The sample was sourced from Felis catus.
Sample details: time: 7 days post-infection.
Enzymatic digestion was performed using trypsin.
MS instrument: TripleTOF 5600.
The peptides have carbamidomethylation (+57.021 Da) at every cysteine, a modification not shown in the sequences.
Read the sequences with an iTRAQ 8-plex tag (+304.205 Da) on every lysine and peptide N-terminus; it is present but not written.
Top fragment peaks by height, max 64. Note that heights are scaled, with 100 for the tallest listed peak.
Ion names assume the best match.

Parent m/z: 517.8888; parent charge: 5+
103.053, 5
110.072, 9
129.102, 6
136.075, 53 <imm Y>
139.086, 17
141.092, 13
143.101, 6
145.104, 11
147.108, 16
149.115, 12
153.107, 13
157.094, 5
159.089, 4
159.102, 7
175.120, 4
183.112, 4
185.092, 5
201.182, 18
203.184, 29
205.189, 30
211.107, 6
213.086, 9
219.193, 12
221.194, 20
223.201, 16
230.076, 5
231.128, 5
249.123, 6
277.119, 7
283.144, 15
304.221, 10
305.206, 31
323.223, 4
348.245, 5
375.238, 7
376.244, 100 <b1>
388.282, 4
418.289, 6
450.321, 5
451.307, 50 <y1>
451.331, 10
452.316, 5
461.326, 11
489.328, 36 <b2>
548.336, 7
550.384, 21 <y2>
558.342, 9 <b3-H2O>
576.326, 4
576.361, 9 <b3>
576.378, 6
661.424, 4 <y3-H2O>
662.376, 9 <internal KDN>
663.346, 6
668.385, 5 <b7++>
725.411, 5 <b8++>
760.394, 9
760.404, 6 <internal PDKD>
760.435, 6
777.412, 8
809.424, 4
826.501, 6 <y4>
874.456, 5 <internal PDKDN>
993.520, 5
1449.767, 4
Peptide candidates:
#1 AISPDKDNFYFEVK [firm]
Modified residues: only the fixed ones | Monoisotopic mass: 2584.4305 Da | Mass error: -8.8 ppm | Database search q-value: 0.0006 | From protein: proton-translocating NAD(P)(+) transhydrogenase (NNT, A0ABI7ZK95) | Location: 400-413 | Measured neutral mass: 2584.408 Da | Order taken from the database: P4-D7, F9-Y10, F11-E12